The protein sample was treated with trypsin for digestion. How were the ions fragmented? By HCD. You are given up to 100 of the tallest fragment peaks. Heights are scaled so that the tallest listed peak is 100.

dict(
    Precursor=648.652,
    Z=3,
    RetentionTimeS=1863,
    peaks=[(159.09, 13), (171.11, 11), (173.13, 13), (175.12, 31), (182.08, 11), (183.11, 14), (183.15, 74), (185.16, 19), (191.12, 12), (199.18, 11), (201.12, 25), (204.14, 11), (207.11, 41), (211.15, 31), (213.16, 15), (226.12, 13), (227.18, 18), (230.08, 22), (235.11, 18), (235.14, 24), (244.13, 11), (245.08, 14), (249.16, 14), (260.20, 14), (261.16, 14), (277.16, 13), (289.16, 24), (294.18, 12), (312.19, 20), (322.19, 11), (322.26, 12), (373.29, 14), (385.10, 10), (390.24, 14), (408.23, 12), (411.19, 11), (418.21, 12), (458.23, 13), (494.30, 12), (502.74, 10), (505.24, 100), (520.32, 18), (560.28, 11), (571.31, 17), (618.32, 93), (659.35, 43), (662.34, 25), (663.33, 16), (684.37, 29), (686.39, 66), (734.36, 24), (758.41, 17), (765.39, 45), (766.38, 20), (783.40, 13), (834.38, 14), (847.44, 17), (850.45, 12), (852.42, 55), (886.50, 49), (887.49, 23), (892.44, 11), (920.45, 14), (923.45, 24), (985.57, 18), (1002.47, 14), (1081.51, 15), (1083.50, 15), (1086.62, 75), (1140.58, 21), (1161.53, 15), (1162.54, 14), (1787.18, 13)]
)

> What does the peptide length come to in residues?
Its length is 17 residues.

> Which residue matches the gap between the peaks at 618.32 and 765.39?
The difference is 147.07, which corresponds to phenylalanine (F), residue mass 147.07.

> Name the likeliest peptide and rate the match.
DKVDLYEGTASFLSENR, 0.99

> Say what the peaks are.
{"505.24": "y4", "618.32": "y5", "852.42": "y7", "765.39": "y6", "175.12": "y1", "923.45": "y8", "289.16": "y2", "734.36": "b6", "571.31": "b5", "1081.51": "y10", "1161.53": "b11-H2O", "1162.54": "b11-NH3", "920.45": "b8", "226.12": "b2-H2O", "277.16": "b5-H2O^2", "458.23": "b4", "418.21": "y3", "892.44": "a8", "244.13": "b2", "502.74": "b9-NH3^2"}

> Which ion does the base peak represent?
mz=505.24; ion=y4; description=the last 4 residues (SENR), charge 1+

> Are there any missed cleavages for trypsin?
Missed after K2; count 1.

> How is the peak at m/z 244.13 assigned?
m/z 244.13 corresponds to b2, i.e. the first 2 residues (DK), charge 1+.